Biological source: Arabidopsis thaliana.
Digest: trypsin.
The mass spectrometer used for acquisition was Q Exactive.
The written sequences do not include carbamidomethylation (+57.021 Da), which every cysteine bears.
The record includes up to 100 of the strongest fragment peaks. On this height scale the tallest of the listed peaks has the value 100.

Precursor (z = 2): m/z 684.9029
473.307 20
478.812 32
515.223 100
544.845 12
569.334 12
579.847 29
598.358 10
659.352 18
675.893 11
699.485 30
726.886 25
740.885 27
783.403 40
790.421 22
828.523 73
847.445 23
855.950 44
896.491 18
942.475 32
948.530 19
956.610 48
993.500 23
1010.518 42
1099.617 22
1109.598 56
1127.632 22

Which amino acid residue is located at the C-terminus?
Lysine, symbol K.

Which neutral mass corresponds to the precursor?
Neutral mass: 1367.791 Da; formula: (m/z − 1.00728) × 2.

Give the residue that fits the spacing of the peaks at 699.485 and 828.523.
Subtraction gives 129.038, which matches the residue mass of glutamate (E) (129.043).

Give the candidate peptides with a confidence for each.
1. [Gln->pyro-Glu]-QVAMKELLNVIK (99%)

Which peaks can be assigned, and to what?
mz,ion
473.31,y_4
478.81,y_8^2
579.85,y_10^2
675.89,precursor-H2O^2
699.49,y_6
783.40,b_7
828.52,y_7
896.49,b_8
956.61,y_8
993.50,b_9-NH3
1010.52,b_9
1109.60,b_10

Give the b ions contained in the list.
b7, b8, b9 and b10.

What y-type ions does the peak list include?
y4, y6, y7, y8 and y10.

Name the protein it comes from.
(thale cress) hypothetical protein (At3g60810, A0A384LPW6), residues 119 to 130.

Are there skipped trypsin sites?
1 missed: after K5.